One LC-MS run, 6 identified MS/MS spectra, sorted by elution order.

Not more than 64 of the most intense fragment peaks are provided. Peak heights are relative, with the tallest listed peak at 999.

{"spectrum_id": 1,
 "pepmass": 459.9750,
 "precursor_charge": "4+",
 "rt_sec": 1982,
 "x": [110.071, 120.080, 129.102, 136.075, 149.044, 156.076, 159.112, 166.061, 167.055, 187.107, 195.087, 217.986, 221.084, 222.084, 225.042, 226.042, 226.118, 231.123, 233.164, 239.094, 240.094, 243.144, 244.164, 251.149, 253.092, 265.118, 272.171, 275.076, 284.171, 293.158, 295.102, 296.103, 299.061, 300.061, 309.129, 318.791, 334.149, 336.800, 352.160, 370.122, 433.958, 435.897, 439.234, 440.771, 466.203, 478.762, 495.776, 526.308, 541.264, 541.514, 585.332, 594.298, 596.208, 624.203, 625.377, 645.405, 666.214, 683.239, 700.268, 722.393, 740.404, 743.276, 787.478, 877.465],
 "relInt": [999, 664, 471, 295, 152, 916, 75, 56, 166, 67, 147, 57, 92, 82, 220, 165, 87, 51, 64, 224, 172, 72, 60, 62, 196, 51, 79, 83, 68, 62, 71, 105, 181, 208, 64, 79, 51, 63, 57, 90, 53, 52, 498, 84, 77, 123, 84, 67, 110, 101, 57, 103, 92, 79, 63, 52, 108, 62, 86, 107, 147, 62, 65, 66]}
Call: NGHEFDFIHDVNKKH
Conf.: 0.99
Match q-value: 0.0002; Taxon: Homo sapiens; Precursor neutral mass: 1835.871 Da
What each peak is: 110.071: H immonium, 156.076: y1, 120.080: F immonium, 439.234: y7^2+, 253.092: internal HD, 740.404: y6, 195.087: internal GH, 722.393: y6-H2O, 700.268: b6, 495.776: y8^2+, 466.203: internal HDVN, 243.144: internal NK, 284.171: y2, 526.308: y4, 877.465: y7, 309.129: b3, 625.377: y5, 251.149: internal IH, 683.239: b6-NH3, 293.158: y7^3+, 352.160: internal HDV

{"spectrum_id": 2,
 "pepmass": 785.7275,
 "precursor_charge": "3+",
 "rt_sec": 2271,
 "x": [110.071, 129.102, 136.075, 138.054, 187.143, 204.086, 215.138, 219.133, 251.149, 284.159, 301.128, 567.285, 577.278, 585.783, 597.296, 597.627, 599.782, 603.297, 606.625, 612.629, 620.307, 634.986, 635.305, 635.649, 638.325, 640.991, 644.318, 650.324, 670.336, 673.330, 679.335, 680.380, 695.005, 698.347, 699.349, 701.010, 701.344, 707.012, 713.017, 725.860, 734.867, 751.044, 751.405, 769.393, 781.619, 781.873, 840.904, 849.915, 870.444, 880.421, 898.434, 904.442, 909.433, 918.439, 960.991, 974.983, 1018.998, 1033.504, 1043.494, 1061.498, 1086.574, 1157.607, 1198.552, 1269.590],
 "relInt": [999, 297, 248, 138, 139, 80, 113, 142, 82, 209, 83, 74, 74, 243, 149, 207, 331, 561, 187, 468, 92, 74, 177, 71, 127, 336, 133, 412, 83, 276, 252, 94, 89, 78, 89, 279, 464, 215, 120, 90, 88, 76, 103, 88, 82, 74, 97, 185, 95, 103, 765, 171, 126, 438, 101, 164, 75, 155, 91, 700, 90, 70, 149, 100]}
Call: ENGGARLAEYHAKATEHLSTLS
Conf.: 0.99
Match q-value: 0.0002; Taxon: Homo sapiens; Precursor neutral mass: 2354.161 Da
What each peak is: 110.071: H immonium, 898.434: b9, 1061.498: b10, 918.439: b17^2+, 599.782: b11^2+, 136.075: Y immonium, 849.915: b16^2+, 635.305: b12^2+, 974.983: b18^2+, 1033.504: a10, 1198.552: b11, 219.133: y2, 187.143: internal TL-CO, 909.433: b17-H2O^2+, 215.138: internal TL, 880.421: b9-H2O, 1269.590: b12, 840.904: b16-H2O^2+, 870.444: a9, 1043.494: b10-H2O, 725.860: b14-H2O^2+, 1086.574: y10, 699.349: b13^2+, 734.867: b14^2+, 769.393: b8, 301.128: internal YH, 251.149: internal HL, 1157.607: y11

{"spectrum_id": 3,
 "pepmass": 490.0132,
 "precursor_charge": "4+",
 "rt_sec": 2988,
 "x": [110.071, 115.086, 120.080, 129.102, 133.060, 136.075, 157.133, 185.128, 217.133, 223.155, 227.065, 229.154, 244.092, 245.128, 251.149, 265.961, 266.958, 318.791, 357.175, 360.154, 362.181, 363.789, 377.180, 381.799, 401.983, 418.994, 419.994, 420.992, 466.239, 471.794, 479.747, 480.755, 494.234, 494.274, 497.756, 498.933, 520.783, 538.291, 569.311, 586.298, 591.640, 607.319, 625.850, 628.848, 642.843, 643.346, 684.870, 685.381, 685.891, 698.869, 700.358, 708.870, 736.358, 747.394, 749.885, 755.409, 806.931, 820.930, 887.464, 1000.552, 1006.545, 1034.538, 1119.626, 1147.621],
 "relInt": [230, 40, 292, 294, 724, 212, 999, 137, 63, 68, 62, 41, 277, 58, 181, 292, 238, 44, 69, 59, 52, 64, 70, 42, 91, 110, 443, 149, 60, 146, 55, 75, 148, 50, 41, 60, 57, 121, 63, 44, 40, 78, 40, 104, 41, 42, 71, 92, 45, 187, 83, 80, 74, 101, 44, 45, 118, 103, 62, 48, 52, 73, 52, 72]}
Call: AIDQLHLEYAKRAAPFN
Conf.: 0.90
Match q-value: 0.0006; Taxon: Homo sapiens; Precursor neutral mass: 1956.024 Da
What each peak is: 157.133: a2, 133.060: y1, 120.080: F immonium, 110.071: H immonium, 136.075: Y immonium, 494.234: internal DQLH, 185.128: b2, 820.930: y14-NH3^2+, 700.358: y12-NH3^2+, 708.870: y12^2+, 377.180: y3, 357.175: internal IDQ, 360.154: y3-NH3, 755.409: b13^2+, 591.640: y15^3+

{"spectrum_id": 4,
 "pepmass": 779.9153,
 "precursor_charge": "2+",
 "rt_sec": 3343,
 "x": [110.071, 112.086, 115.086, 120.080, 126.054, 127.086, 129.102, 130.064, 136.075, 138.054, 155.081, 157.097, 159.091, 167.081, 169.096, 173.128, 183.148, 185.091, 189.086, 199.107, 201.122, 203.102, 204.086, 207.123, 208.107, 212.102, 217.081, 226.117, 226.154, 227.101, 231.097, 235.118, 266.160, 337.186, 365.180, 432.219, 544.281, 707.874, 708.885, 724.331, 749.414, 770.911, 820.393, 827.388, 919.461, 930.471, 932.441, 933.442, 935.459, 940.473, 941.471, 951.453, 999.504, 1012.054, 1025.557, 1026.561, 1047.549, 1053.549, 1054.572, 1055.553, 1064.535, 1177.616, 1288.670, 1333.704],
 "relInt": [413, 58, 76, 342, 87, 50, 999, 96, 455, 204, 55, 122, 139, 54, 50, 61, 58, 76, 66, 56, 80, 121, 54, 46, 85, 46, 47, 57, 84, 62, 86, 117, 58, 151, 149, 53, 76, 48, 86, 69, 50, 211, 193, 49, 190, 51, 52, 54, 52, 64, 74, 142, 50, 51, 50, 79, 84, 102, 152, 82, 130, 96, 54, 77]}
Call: QPGVLIQVYEGERA
Conf.: 0.90
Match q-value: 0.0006; Precursor neutral mass: 1557.816 Da
What each peak is: 136.075: Y immonium, 770.911: parent-H2O^2+, 365.180: b4-NH3, 951.453: y8, 1064.535: y9, 1177.616: y10, 208.107: b2-H2O, 1333.704: y12, 724.331: y6, 112.086: R-NH3 immonium, 226.117: b2, 933.442: y8-H2O, 432.219: y4
Probable co-eluting peptide: SPEDLERLLPHKVFEGNRPT (3+, m/z 778.75): 185.091: b2, 544.281: y5, 820.393: y7, 827.388: b7, 919.461: y8, 940.473: b8, 1047.549: y9, 1053.549: b9

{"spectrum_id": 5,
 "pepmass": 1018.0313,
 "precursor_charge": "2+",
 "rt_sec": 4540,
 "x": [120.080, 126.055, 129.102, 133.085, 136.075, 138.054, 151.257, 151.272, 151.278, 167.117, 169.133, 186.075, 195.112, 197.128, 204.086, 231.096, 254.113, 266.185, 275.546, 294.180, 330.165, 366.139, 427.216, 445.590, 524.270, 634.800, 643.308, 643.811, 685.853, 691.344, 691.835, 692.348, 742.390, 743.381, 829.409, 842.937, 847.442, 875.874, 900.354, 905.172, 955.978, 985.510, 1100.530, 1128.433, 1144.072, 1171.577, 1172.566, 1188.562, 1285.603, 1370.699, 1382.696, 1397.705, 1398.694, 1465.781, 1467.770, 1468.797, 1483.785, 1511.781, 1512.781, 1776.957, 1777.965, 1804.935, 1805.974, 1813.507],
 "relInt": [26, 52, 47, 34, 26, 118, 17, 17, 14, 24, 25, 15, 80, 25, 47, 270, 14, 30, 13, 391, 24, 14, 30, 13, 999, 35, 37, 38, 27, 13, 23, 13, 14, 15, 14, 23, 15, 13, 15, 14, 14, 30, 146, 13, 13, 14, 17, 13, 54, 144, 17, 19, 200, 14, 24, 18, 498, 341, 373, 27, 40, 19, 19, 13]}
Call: PSSPAFRIEDANLIPPVPD
Conf.: 0.99
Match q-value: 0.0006; Taxon: Homo sapiens; Precursor neutral mass: 2034.048 Da
What each peak is: 524.270: y5, 1483.785: a14, 294.180: internal PPV, 1512.781: b14 isotope, 1511.781: b14, 231.096: y2, 1398.694: b13, 1100.530: b10, 1370.699: a13, 195.112: internal PP, 1285.603: b12, 1777.965: a17 isotope, 643.811: b12^2+ isotope, 643.308: b12^2+, 634.800: b12-NH3^2+, 427.216: y4, 985.510: b9, 1776.957: a17, 120.080: F immonium, 197.128: internal PV, 169.133: internal PV-CO, 330.165: y3, 167.117: internal PP-CO, 1804.935: b17, 847.442: y8-NH3, 743.381: b7, 1171.577: b11, 254.113: b3-H2O, 691.344: b13-NH3^2+

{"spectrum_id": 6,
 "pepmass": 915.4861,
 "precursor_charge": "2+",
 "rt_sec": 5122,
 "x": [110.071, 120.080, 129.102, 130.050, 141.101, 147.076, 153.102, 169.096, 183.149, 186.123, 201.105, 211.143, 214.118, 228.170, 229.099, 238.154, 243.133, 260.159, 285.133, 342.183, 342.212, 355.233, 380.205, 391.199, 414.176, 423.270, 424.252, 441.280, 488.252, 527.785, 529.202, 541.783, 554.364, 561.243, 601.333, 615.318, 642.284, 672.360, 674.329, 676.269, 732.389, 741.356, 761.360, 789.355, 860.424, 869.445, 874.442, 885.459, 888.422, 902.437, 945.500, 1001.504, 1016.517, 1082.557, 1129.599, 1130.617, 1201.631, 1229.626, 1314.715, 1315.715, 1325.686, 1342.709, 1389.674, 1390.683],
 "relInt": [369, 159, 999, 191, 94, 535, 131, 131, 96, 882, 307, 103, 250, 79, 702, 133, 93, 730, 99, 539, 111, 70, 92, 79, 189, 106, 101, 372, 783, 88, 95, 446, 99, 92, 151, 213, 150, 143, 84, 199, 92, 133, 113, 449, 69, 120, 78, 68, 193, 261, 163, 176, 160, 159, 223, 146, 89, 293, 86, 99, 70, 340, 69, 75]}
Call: NVKVLDFEHFLPMLQ
Conf.: 0.99
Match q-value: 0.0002; Taxon: Homo sapiens; Precursor neutral mass: 1828.958 Da
What each peak is: 186.123: a2, 488.252: y4, 260.159: y2, 229.099: internal PM, 342.183: internal LPM, 147.076: y1, 541.783: b9^2+, 441.280: b4, 110.071: H immonium, 1342.709: b11, 201.105: internal PM-CO, 1229.626: b10, 214.118: b2, 615.318: b10^2+, 130.050: y1-NH3, 414.176: internal FEH, 945.500: b8, 1082.557: b9, 120.080: F immonium, 601.333: y5, 342.212: b3, 423.270: b4-H2O, 211.143: internal LP, 424.252: b4-NH3, 554.364: b5, 285.133: internal HF, 1315.715: a11 isotope, 183.149: internal LP-CO, 529.202: internal DFEH, 243.133: y2-NH3, 561.243: internal FEHF, 1201.631: a10, 1314.715: a11, 228.170: internal VK, 391.199: y3, 1390.683: y11 isotope, 1325.686: b11-NH3, 1389.674: y11, 885.459: y7

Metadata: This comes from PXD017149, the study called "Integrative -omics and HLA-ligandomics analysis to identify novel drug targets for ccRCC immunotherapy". Taxonomy: Homo sapiens. HLA ligandomics of clear cell renal cell carcinoma tumors, paired non-tumor kidney tissue and benign tissues was used to find tumor-exclusive HLA-presented peptides. These were intersected with ccRCC-enriched pathway genes from transcriptomics to propose immunotherapy targets. The sample: material: tumor tissue; clinical group: clear cell renal cell carcinoma; extract: HLA class II peptides (Tü39 and L243 immunoprecipitation). There was no protease digestion in this experiment. Setup: LTQ Orbitrap, HCD.